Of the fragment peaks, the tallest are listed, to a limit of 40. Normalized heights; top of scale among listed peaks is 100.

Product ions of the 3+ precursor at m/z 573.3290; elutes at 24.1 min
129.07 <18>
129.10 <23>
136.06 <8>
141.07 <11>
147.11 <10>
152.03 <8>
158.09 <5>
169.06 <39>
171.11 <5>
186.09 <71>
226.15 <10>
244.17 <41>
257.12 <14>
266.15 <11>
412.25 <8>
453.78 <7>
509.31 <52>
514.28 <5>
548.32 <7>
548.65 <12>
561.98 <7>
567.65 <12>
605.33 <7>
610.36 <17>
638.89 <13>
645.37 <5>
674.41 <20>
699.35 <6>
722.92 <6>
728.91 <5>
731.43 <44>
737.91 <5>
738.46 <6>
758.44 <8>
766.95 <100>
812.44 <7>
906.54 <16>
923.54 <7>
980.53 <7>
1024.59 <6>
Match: GQANATRIPAKTPPAPK, probability 0.99
Modified residues: none | Formula: C75H128N24O22 | Calculated monoisotopic mass: 1716.9635 Da | Intensity explained: 83% | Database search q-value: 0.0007 | Order taken from the database: G1-Q2, T6-R7, P9-A10, P14-A15
Peak identities:
y15^2 766.95
b2 186.09
y5 509.31
y14^2 731.43
y2 244.17
b2-NH3 169.06
y1-H2O 129.10
y13^2 674.41
y6 610.36
y9 906.54
b3 257.12
y12^2 638.89
p-NH3^3 567.65
PPA internal 266.15
y1 147.11
y2-H2O 226.15
y4 412.25
y9^2 453.78
b12^2 605.33
b10 980.53
b8 812.44
b7 699.35
y14-NH3^2 722.92
b15-H2O^2 728.91
b15^2 737.91
a2 158.09

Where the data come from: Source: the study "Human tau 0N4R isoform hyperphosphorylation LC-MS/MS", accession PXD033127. Organism of origin: Homo sapiens. Recorded for this sample: material: recombinant tau 0N4R protein; genotype: wild type tau; treatment: PKA then GSK-3beta phosphorylation. Protease for the digest: trypsin. Acquired on Q Exactive.